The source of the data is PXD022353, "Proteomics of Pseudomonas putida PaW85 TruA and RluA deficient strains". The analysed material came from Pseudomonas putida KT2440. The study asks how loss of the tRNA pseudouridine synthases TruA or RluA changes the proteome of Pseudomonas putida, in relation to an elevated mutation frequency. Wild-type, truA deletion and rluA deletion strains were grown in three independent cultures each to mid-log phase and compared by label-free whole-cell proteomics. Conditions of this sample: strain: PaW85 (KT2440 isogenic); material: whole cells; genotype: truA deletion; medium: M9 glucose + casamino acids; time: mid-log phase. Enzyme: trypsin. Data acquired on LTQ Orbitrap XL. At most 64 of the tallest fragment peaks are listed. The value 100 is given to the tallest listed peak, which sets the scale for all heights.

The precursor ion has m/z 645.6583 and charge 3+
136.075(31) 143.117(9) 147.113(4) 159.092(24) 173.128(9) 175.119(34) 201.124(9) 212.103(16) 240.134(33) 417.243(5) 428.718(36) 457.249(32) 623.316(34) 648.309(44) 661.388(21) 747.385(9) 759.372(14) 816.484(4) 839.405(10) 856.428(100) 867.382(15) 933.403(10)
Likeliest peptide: YGGEEFALVLPNTSPGGAR
Assignment confidence: fairly confident
Formula: C86H131N23O28; Calculated monoisotopic mass: 1933.9534 Da; Precursor mass error: -0.2 ppm; Intensity explained: 57%; Cleavages seen: 5 of 18; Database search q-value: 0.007; From protein: diguanylate cyclase (PP_1494, Q88MS4); Residues: 249-267; Order taken from the database: Y1-L8, V9-L10, N12-S14, P15-A18
Peak identities:
136.075(31) [imm. Y] 143.117(9) [unknown] 147.113(4) [unknown] 159.092(24) [unknown] 173.128(9) [unknown] 175.119(34) [y1] 201.124(9) [unknown] 212.103(16) [int PN] 240.134(33) [unknown] 417.243(5) [unknown] 428.718(36) [y9++] 457.249(32) [y5] 623.316(34) [unknown] 648.309(44) [unknown] 661.388(21) [unknown] 747.385(9) [unknown] 759.372(14) [y8] 816.484(4) [unknown] 839.405(10) [y9-NH3] 856.428(100) [y9] 867.382(15) [b8] 933.403(10) [unknown]